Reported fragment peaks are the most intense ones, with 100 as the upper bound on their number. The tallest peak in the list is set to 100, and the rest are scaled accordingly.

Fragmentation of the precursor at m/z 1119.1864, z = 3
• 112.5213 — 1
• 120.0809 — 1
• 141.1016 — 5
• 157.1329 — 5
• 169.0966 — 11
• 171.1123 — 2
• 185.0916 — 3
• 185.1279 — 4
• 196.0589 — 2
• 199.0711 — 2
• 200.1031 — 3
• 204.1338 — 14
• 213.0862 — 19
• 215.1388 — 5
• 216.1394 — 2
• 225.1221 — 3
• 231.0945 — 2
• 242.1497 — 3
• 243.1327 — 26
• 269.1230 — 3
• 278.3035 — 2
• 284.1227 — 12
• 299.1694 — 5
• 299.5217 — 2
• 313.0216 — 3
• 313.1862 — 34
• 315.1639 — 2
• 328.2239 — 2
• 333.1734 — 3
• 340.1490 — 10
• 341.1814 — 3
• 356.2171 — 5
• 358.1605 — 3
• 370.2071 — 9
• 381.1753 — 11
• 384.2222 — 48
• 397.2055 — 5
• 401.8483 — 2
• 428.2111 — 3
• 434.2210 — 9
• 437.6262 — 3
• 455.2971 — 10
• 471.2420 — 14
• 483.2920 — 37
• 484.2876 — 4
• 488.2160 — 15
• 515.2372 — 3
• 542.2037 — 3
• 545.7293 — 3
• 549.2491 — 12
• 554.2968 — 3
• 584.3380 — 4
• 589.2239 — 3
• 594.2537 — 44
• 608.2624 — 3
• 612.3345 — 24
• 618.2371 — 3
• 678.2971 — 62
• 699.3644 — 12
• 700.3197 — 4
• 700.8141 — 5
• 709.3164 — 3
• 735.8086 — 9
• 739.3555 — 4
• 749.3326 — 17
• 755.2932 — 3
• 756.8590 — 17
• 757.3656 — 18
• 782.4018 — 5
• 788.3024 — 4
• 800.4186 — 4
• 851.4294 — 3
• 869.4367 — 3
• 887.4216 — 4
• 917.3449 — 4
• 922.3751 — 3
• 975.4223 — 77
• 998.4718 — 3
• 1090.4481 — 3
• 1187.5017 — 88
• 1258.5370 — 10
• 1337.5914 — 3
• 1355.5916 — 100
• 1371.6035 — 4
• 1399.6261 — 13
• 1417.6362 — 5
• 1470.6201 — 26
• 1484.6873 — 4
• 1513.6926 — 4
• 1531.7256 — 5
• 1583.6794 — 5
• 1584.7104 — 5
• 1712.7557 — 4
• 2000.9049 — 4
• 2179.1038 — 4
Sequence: AIQAVESTSEDGQTIIEIDPAPDPEAEDTEGK (prob. 0.99)
PTMs: none
Share of listed intensity explained: 85%
Protein: Glucocorticoid modulatory element-binding protein 1 (GMEB1, Q9Y692)
Protein positions: 507-538
Species: Homo sapiens
Measured neutral mass: 3354.537 Da
Labelled peaks: internal PA-CO 141.1016, a2+ 157.1329, internal PA 169.0966, internal AV 171.1123, internal DP-CO 185.0916, b2+ 185.1279, internal QA 200.1031, y2+ 204.1338, internal DP 213.0862, internal TI 215.1388, internal IE-H2O 225.1221, internal TE 231.0945, internal IQ 242.1497, internal IE 243.1327, internal DPA 284.1227, internal QAV 299.1694, b3+ 313.1862, y3-H2O+ 315.1639, internal TII 328.2239, y3+ 333.1734, internal EID-H2O 340.1490, internal IIE 356.2171, internal EID 358.1605, internal DPAP 381.1753, b4+ 384.2222, internal IDPA 397.2055, internal QAVE 428.2111, y4+ 434.2210, a5+ 455.2971, internal IEID 471.2420, b5+ 483.2920, y9++ 488.2160, internal PEAED 542.2037, y10++ 545.7293, y5+ 549.2491, a6+ 584.3380, y11++ 594.2537, b6+ 612.3345, y6+ 678.2971, b7+ 699.3644, y14++ 735.8086, y7+ 749.3326, b8-H2O+ 782.4018, b8+ 800.4186, b9-H2O+ 869.4367, y9+ 975.4223, b10-H2O+ 998.4718, y10+ 1090.4481, y11+ 1187.5017, y12+ 1258.5370, y13-H2O+ 1337.5914, y13+ 1355.5916, b14-H2O+ 1399.6261, b14+ 1417.6362, y14+ 1470.6201, b15-NH3+ 1513.6926, y16+ 1712.7557

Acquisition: Source organism: Homo sapiens. Ions fragmented via HCD.